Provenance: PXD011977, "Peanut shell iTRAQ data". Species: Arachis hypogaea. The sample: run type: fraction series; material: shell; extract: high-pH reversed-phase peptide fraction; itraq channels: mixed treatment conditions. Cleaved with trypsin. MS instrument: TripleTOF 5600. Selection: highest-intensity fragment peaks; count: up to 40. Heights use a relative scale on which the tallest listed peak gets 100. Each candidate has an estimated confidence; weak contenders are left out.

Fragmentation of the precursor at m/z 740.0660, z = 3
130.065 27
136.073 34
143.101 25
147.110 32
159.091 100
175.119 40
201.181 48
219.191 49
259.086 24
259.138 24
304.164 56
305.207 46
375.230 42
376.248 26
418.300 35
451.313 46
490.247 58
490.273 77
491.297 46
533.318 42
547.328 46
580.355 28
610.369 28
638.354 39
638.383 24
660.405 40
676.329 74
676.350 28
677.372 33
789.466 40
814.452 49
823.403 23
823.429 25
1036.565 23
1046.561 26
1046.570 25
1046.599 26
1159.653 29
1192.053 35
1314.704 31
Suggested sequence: [+304.2054]-ELLEQELGGMSFEK[+304.2054] - 90%
Bonds covered: 6 of 13
Marked peaks: 814.452 y4, 451.313 y1, 789.466 b4, 1159.653 b7, 580.355 y2, 1046.570 b6